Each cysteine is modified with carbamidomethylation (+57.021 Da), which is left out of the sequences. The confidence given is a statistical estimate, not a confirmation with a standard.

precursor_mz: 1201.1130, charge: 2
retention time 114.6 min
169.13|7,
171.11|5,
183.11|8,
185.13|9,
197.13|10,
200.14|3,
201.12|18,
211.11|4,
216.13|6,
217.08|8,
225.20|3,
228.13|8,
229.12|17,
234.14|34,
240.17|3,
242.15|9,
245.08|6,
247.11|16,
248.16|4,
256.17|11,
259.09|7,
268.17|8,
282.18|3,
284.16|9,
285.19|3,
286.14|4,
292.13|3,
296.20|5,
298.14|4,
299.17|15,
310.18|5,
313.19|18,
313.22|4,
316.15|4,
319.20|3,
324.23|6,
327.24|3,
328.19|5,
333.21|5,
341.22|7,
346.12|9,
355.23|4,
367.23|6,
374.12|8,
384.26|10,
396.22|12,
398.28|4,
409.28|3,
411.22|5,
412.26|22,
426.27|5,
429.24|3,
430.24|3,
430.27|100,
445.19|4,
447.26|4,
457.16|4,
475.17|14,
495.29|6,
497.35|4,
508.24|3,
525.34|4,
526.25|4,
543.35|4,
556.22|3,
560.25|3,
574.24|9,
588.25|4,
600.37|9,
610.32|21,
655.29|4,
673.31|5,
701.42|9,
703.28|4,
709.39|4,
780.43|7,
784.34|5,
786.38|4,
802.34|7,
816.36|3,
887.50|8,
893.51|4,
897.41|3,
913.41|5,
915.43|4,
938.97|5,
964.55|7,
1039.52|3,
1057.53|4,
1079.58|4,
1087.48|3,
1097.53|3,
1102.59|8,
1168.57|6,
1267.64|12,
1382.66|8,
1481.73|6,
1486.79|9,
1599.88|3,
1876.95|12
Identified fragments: 234.14 y2, 333.21 y3, 430.27 y4, 543.35 y5, 600.37 y6, 701.42 y7, 887.50 y8, 1102.59 y10, 1486.79 y14, 1599.88 y15, 229.12 b2, 328.19 b3, 429.24 b4, 673.31 b6, 802.34 b7, 915.43 b8, 1087.48 b10, 216.13 y2-H2O, 412.26 y4-H2O, 525.34 y5-H2O, 211.11 b2-H2O, 310.18 b3-H2O, 411.22 b4-H2O, 526.25 b5-H2O, 655.29 b6-H2O, 784.34 b7-H2O, 201.12 a2, 169.13 int(PV-CO), 171.11 int(IG), 197.13 int(PV), 217.08 int(TD), 245.08 int(DE), 259.09 int(EE), 268.17 int(GIP), 284.16 int(PVS), 286.14 int(IGD), 298.14 int(VTD-H2O), 316.15 int(VTD), 346.12 int(TDE), 367.23 int(GIPV), 374.12 int(DEE), 445.19 int(VTDE), 475.17 int(TDEE)
Peptide: EVVTDEEIGDIVSQWTGIPVSK (0.99)
Modified residues: none; Calculated monoisotopic mass: 2400.2060 Da; Precursor error: +2.3 ppm; Share of listed intensity explained: 55%; Backbone bonds with an ion: 15 of 21; Neutral mass: 2400.211 Da
Another precursor seems to contribute: AIAVGIPGIQVDGMDALAVYQATK (2+, m/z 1201.14): 185.13 b2, 248.16 y2, 256.17 b3, 319.20 y3, 355.23 b4, 447.26 y4, 610.32 y5, 709.39 y6, 780.43 y7, 893.51 y8, 964.55 y9, 1079.58 y10, 1267.64 y12, 1382.66 y13, 1481.73 y14, 1876.95 y18

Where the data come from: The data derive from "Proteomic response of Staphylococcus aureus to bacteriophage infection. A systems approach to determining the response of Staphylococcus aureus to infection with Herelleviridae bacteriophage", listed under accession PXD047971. Material from Staphylococcus aureus was analysed. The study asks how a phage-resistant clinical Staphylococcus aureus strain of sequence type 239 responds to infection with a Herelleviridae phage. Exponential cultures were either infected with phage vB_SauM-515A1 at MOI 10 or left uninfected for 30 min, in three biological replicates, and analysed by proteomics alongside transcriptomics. Sample details: strain: SA191REV (sequence type 239); material: cells; medium: LB. For digestion, trypsin was used. Mass spectrometer: Q Exactive HF.